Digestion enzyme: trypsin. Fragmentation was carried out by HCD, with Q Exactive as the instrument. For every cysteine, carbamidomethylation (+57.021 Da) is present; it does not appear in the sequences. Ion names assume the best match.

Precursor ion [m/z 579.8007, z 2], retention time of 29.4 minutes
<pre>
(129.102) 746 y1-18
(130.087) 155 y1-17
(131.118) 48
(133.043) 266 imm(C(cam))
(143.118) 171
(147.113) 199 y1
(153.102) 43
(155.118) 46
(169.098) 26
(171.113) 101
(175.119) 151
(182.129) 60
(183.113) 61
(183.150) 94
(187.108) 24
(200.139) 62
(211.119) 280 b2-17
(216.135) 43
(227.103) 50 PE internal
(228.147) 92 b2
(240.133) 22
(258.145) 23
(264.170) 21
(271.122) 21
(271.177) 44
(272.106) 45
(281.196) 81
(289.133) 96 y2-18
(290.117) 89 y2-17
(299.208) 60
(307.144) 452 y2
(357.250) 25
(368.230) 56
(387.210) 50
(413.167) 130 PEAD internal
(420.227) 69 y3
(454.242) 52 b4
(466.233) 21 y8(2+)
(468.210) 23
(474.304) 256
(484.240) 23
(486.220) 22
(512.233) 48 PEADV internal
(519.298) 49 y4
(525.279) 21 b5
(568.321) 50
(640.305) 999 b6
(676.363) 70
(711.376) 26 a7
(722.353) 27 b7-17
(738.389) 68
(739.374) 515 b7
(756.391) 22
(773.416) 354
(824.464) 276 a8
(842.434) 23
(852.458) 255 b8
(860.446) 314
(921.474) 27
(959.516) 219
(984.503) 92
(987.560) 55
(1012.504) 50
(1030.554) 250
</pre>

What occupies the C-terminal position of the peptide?
K (lysine).

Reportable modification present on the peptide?
No.

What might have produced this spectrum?
ARPEADVLCK (confidence 0.99)

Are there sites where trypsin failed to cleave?
None present.